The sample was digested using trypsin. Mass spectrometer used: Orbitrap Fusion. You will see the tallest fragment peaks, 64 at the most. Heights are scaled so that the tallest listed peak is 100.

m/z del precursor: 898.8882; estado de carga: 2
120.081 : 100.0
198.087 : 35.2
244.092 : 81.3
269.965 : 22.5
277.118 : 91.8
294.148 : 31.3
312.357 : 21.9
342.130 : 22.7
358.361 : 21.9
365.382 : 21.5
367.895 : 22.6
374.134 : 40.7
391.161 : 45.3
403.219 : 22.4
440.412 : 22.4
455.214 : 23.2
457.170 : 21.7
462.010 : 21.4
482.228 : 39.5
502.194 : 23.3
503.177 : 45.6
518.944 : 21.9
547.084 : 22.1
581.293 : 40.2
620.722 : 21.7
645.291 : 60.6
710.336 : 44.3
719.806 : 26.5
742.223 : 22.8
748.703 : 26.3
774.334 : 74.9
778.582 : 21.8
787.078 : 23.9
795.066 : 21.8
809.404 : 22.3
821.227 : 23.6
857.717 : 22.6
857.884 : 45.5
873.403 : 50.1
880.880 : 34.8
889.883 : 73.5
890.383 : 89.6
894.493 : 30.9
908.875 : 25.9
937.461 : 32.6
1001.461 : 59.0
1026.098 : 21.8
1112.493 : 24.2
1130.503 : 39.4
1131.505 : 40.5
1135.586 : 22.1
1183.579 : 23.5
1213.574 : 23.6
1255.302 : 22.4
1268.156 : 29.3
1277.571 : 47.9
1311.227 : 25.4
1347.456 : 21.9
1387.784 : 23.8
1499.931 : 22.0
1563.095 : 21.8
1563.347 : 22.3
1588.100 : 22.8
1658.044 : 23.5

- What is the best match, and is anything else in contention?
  {"QDFEFEQVEYSTM(ox)K": "very high"}

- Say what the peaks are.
  120.08 is imm F; 244.09 is b2+; 277.12 is y2-NH3+; 294.15 is y2+; 374.13 is b3-NH3+; 391.16 is b3+; 482.23 is y4+; 502.19 is b4-H2O+; 503.18 is b4-NH3+; 581.29 is y5-CH4SO+; 645.29 is y5+; 710.34 is y6-CH4SO+; 774.33 is y6+; 809.40 is y7-CH4SO+; 873.40 is y7+; 889.88 is precursor-H2O++; 890.38 is precursor-H2O++ iso1; 937.46 is y8-CH4SO+; 1001.46 is y8+; 1112.49 is y9-H2O+; 1130.50 is y9+; 1131.51 is y9+ iso1; 1213.57 is y10-CH4SO+; 1277.57 is y10+

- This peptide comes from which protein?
  glutathione transferase (CHLRE_17g742450v5, A0A2K3CRT9), residues 10 to 23.

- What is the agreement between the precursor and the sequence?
  The calculated m/z is 898.8878, so the error is +0.4 ppm.

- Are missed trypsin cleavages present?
  No.